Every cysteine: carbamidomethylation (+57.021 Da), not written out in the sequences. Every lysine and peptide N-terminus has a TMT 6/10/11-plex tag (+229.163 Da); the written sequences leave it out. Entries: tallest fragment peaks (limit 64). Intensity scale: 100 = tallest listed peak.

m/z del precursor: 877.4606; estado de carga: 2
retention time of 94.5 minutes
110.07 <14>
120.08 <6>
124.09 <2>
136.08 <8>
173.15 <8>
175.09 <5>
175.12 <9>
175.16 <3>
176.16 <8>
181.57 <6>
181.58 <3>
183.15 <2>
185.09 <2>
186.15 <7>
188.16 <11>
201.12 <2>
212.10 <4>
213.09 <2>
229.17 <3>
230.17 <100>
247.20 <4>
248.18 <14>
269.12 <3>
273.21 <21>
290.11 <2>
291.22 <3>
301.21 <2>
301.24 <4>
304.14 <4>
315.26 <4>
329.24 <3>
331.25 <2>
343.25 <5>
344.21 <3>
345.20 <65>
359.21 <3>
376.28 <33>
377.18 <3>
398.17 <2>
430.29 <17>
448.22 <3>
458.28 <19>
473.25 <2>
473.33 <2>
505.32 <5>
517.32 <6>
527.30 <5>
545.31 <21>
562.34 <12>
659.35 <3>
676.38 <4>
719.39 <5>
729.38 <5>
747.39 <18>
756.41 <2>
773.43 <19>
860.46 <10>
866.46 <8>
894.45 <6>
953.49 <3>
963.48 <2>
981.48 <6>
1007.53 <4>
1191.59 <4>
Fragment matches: y1 +K (376.28); y2 +E (505.32); y3 +G (562.34); y4 +N (676.38); y5 +P (773.43); y6 +S (860.46); y7 +F (1007.53); b1 +D (345.20); b2 +I (458.28); b3 +S (545.31); b4 +W[Oxidation] (747.39); b5 +F (894.45); b6 +S (981.48); y4-NH3 (659.35); y5-NH3 (756.41); y8-H2O (1191.59); b3-H2O (527.30); b4-H2O (729.38); b6-H2O (963.48); a2 (430.29); a3 (517.32); a4 (719.39); a5 (866.46); a6 (953.49); SP internal (185.09); IS internal (201.12); PN internal (212.10); PNG internal (269.12); SW[Oxidation] internal (290.11); PNGE internal (398.17); imm F (120.08); cleaved tag (230.17)
Candidates:
* DISW[Oxidation]FSPNGEK: 75%

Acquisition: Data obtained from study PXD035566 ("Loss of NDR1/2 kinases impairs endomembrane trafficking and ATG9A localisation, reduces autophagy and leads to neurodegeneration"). The sample derives from Mus musculus. Digested with trypsin. Spectra were recorded on Orbitrap Eclipse using HCD fragmentation.